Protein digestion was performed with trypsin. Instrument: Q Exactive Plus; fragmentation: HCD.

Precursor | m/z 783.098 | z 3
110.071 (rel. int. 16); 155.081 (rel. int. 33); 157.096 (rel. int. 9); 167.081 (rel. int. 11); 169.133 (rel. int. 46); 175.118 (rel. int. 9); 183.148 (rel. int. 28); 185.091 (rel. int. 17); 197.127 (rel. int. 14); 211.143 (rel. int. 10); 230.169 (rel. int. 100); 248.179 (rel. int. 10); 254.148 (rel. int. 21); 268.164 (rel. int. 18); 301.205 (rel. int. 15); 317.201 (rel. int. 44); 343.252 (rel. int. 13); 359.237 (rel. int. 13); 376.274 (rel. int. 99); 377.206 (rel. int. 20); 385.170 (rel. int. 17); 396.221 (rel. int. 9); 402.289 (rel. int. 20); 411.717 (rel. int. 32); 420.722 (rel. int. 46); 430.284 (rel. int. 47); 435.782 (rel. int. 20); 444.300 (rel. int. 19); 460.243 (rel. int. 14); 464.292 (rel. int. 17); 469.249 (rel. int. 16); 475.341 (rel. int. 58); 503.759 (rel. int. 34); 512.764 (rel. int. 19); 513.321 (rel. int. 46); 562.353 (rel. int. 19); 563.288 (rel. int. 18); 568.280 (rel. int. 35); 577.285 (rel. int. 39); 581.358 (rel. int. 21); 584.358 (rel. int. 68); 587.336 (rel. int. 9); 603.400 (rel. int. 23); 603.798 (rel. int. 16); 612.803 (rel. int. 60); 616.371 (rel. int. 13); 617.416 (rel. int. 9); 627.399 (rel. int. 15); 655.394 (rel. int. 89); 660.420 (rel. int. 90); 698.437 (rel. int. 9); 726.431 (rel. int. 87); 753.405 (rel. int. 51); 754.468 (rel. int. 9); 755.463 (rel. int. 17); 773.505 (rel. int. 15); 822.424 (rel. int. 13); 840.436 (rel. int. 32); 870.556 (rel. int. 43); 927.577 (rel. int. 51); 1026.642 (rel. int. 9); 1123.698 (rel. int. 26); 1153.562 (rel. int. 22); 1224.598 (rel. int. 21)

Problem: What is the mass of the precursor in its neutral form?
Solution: 2346.272 Da. Working: subtract the proton mass 1.00728 from the m/z, then multiply by 3.

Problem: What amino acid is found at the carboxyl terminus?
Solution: It is lysine (K).

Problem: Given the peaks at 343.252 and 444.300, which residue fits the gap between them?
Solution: A residue mass of 101.048, that of threonine (T), matches the observed gap of 101.048.

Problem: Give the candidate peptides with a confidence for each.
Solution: [TMT6plex]-LTHGDSPSEAPVGPLGQVK[TMT6plex] (confidence 99%)

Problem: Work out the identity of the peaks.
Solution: 110.071: immonium H, 155.081: internal-GP, 157.096: internal-VG, 167.081: internal-SP-H2O, 169.133: internal-PV-CO, 183.148: internal-PL-CO, 185.091: internal-SP, 197.127: internal-PV, 211.143: internal-PL, 230.169: whole tag, 254.148: internal-PVG, 268.164: internal-APV, 343.252: b1, 376.274: y1, 377.206: b5++, 385.170: internal-PSEA, 396.221: internal-PLGQ, 411.717: b6-H2O++, 420.722: b6++, 435.782: y6++, 444.300: b2, 460.243: b7-H2O++, 464.292: y7++, 469.249: b7++, 475.341: y2, 503.759: b8-H2O++, 512.764: b8++, 562.353: y9++, 568.280: b9-H2O++, 577.285: b9++, 581.358: b3, 603.400: y3, 603.798: b10-H2O++, 612.803: b10++, 660.420: y4, 753.405: b5, 773.505: y5, 822.424: b6-H2O, 840.436: b6, 870.556: y6, 927.577: y7, 1026.642: y8, 1123.698: y9, 1153.562: b9, 1224.598: b10

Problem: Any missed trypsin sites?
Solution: It has none.